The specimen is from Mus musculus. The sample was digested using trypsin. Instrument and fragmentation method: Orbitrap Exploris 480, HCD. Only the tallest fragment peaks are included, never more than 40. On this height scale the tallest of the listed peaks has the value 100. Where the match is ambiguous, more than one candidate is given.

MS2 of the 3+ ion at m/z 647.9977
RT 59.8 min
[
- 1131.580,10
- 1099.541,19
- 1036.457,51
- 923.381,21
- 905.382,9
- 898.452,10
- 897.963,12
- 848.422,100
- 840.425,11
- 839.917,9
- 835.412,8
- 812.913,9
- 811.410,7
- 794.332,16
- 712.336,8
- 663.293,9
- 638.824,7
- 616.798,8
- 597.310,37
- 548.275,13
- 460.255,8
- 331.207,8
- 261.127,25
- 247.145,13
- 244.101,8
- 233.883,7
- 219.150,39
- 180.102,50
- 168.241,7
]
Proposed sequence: FVAENSRDVLVDHEGVR
ID confidence: 0.99
Mods: none
Elemental formula: C83H132N26O28
Calculated monoisotopic mass: 1940.9704 Da
Mass error: +0.4 ppm
Share of listed intensity explained: 50%
Bond coverage: 8 of 16
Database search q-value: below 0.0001
Organism: Mus musculus
Fragment ions: 331.207 (y(3)), 460.255 (y(4)), 597.310 (y(5)), 712.336 (y(6)), 811.410 (y(7)), 812.913 (y(14) 2+), 848.422 (y(15) 2+), 897.963 (y(16) 2+), 247.145 (b(2)), 1131.580 (b(10)), 839.917 (y(15)-NH3 2+), 219.150 (a(2)), 840.425 (y(15)-NH3 2+ iso1)
Likely also present: LM(ox)IEMDGTENK (2+, m/z 648.79): 261.127 (b(2)), 663.293 (y(6)), 794.332 (y(7)), 923.381 (y(8)), 1036.457 (y(9))